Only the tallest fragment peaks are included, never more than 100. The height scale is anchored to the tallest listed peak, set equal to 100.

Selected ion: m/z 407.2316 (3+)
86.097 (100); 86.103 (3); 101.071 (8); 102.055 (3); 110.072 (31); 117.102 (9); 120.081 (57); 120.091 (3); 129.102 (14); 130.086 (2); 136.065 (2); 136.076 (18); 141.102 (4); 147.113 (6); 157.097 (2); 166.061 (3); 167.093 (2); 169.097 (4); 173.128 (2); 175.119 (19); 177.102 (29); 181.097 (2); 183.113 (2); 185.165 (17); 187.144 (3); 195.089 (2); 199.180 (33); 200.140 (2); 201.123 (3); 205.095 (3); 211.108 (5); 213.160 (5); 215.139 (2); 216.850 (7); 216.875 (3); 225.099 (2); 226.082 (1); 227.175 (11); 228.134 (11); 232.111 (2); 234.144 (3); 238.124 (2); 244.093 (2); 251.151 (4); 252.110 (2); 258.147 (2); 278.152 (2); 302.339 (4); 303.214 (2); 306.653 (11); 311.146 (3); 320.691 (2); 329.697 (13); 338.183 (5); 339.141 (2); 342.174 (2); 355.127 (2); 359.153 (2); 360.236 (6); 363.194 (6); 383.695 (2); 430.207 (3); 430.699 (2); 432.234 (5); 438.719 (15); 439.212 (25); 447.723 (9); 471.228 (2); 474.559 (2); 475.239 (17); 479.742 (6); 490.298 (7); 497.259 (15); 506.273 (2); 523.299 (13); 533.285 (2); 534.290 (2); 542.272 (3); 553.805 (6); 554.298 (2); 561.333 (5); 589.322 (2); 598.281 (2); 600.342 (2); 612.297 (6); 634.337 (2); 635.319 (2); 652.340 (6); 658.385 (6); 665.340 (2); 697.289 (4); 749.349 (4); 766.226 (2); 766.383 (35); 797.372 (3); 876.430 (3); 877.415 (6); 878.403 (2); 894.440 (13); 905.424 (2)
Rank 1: ILVQNEYGKR (prob. 99%)
Formula: C54H90N16O16; Calculated monoisotopic mass: 1218.6721 Da; Explained intensity: 52%; Bonds covered: 9 of 9; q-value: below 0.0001; Order taken from the database: none
Annotated peaks: [(86.097, "imm. L/I"), (101.071, "imm. Q"), (102.055, "imm. E"), (136.076, "imm. Y"), (175.119, "y1"), (185.165, "LV-CO internal"), (199.180, "a2"), (200.140, "VQ-CO internal"), (213.160, "LV internal"), (226.082, "NE-H2O internal"), (227.175, "b2"), (228.134, "VQ internal"), (244.093, "NE internal"), (303.214, "y2"), (342.174, "VQN internal"), (360.236, "y3"), (383.695, "y6²⁺"), (438.719, "y7-H2O²⁺"), (439.212, "y7-NH3²⁺"), (447.723, "y7²⁺"), (497.259, "y8²⁺"), (506.273, "y4-NH3"), (523.299, "y4"), (553.805, "y9²⁺"), (635.319, "y5-NH3"), (652.340, "y5"), (766.383, "y6"), (876.430, "y7-H2O"), (877.415, "y7-NH3"), (894.440, "y7")]

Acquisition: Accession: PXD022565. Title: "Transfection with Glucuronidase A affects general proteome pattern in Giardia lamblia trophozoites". Origin (species): Giardia duodenalis assemblage B. The study tests how stable transfection with a plasmid expressing a foreign gene (E. coli glucuronidase A, GusA, with a puromycin resistance marker) changes the whole proteome of Giardia lamblia WBC6 trophozoites. Untransfected and GusA-transfected trophozoites were compared by label-free shotgun proteomics with three biological replicates each and three repeat injections. Experimental condition: strain: WBC6; material: trophozoites; genotype: wild type (untransfected); medium: modified TYI-S-33. Proteins were subjected to digestion with trypsin. MS/MS on Q Exactive HF, fragmentation by HCD.